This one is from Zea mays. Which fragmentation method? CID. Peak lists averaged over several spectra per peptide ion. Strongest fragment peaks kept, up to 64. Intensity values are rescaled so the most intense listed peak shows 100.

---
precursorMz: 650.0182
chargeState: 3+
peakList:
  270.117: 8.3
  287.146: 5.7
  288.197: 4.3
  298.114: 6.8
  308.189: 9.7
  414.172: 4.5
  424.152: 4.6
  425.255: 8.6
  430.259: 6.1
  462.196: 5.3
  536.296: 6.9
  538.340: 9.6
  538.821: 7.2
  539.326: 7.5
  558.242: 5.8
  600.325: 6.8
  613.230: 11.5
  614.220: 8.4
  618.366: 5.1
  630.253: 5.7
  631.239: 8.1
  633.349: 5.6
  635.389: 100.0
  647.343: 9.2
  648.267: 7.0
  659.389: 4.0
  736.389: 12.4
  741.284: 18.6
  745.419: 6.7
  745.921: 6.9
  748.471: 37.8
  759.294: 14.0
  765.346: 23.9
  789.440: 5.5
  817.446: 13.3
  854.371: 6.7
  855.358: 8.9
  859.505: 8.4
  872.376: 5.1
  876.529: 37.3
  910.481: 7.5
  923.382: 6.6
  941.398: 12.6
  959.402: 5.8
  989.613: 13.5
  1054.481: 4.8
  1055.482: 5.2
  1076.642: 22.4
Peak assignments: a2 287.15; y2 288.20; b2-NH3 298.11; y3 425.26; y7-NH3(2+) 430.26; y4 538.34; y9(2+) 538.82; y9(2+) iso1 539.33; b6-H2O 613.23; y5-NH3 618.37; b6 631.24; y5 635.39; y11(2+) 659.39; b7-H2O 741.28; y13(2+) 745.42; y13(2+) iso1 745.92; y6 748.47; b7 759.29; y15(2+) 817.45; b8-H2O 854.37; b8-NH3 855.36; y7-NH3 859.51; b8 872.38; y7 876.53; y16(2+) 910.48; b9-H2O 941.40; b9 959.40; y8 989.61; b10-H2O 1054.48; b10-H2O iso1 1055.48; y9 1076.64
Sequence: QWGSGDQLSLQLPIHLR
Assignment confidence: 0.99
Close rivals: nothing close
PTMs: none
Formula: C87H138N26O25
Explained intensity: 75%
Backbone bonds with an ion: 13 of 16